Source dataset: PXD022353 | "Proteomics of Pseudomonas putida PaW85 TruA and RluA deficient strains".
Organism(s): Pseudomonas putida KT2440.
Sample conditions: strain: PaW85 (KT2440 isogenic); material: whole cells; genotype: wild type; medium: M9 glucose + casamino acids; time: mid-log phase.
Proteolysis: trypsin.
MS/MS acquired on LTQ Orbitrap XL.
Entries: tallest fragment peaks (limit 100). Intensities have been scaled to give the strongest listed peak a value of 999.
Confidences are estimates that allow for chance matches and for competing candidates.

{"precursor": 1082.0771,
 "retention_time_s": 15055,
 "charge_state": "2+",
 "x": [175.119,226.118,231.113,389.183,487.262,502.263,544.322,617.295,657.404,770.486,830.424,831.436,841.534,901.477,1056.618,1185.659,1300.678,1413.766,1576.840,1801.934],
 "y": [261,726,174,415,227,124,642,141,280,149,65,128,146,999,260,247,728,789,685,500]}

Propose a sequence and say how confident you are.
* FTLPQYLDESQALIQQLR, probability 0.99

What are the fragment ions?
y15²⁺	901.477
y12	1413.766
y11	1300.678
internal-PQ	226.118
y13	1576.840
y4	544.322
y15	1801.934
internal-PQY	389.183
y5	657.404
y1	175.119
y9	1056.618
y10	1185.659
b2-H2O	231.113
y6	770.486
y7	841.534
internal-PQYLD	617.295
internal-LPQY	502.263

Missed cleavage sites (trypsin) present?
Missed sites: 0.

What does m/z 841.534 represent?
Peak at m/z 841.534, assigned y7: the last 7 residues (ALIQQLR), charge 1+.

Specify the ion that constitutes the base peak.
m/z: 901.477 | Ion: y15²⁺ | Description: the last 15 residues (PQYLDESQALIQQLR), charge 2+